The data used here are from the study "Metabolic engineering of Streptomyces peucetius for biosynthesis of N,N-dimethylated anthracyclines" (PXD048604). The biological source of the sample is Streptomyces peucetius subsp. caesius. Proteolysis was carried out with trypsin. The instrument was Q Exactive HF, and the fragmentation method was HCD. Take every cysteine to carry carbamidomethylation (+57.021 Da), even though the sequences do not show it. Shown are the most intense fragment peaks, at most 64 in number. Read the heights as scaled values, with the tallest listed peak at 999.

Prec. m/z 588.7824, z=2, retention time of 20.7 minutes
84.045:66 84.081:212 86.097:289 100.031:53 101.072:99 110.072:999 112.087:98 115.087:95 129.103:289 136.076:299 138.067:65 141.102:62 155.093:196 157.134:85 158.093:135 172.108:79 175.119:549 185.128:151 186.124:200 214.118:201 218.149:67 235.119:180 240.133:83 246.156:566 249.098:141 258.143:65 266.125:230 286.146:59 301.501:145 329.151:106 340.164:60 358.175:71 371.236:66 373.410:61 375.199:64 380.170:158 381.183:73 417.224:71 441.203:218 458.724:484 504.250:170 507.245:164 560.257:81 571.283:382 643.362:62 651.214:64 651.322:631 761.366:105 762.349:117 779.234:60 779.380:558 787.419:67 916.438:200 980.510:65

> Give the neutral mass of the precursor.
Taking the proton mass 1.00728 off the m/z and then multiplying by 2 gives 1175.550 Da.

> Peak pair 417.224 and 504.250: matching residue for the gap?
The match is serine (S): gap 87.026, residue mass 87.032.

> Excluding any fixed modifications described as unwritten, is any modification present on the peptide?
No, there is none to report.

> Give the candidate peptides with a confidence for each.
YPHQFSGGQR
Confidence in the match: firm, 99%
Next best: none

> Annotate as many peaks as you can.
y(1) at 175.119, y(4) at 417.224, y(5) at 504.250, y(6) at 651.322, y(7) at 779.380, y(8) at 916.438, y(8)++ at 458.724, y(9)++ at 507.245, y(1)-NH3 at 158.093, y(7)-H2O at 761.366, y(7)-NH3 at 762.349, b(3)-H2O at 380.170, PH internal at 235.119, HQ internal at 266.125, imm(Q-NH3) at 84.045, imm(Q) at 101.072, imm(H) at 110.072, imm(R-NH3) at 112.087, imm(Y) at 136.076